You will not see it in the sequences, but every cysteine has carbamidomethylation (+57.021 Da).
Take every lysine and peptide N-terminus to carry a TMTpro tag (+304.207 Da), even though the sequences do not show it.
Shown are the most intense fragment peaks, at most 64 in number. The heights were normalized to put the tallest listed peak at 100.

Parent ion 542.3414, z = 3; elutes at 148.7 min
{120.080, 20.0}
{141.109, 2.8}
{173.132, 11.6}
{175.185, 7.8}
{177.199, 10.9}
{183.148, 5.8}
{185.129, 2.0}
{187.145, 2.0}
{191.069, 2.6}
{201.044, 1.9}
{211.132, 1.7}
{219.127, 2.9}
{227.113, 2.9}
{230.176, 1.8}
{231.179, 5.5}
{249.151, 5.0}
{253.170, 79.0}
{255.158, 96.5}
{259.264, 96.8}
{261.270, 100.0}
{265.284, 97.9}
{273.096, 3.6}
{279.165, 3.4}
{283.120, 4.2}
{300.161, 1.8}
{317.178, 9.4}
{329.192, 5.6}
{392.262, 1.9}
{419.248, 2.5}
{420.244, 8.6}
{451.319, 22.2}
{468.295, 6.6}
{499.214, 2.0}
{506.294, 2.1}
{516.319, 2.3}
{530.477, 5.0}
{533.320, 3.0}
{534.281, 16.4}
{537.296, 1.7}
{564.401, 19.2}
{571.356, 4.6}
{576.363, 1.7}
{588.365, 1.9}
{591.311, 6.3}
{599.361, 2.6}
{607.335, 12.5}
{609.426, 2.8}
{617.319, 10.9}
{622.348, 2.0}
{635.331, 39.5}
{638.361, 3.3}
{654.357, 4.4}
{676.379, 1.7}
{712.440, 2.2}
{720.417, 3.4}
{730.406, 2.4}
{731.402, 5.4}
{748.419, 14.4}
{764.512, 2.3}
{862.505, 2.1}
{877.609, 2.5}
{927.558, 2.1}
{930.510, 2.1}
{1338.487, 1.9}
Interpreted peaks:
m/z 451.319: y1
m/z 564.401: y2
m/z 764.512: y4
m/z 877.609: y5
m/z 420.244: b1
m/z 534.281: b2
m/z 635.331: b3
m/z 748.419: b4
m/z 617.319: b3-H2O
m/z 730.406: b4-H2O
m/z 731.402: b4-NH3
m/z 930.510: b6-H2O
m/z 506.294: a2
m/z 607.335: a3
m/z 720.417: a4
Candidate peptides:
1) DNTLLSLLK (0.99)
Molecular formula: C61[13C]14H131N13[15N]4O21
Error: -2.0 ppm
Matched intensity: 20%
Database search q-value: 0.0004
Organism: Cricetulus griseus
Measured neutral mass: 1624.002 Da

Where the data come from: Taxon: Cricetulus griseus. The sample: run type: fraction series; strain: CHO-K1 GS; material: cells; extract: tryptic peptides, high pH reversed-phase fraction; fraction: fraction 4. Protein cleavage by trypsin. Instrument for these spectra: timsTOF Pro.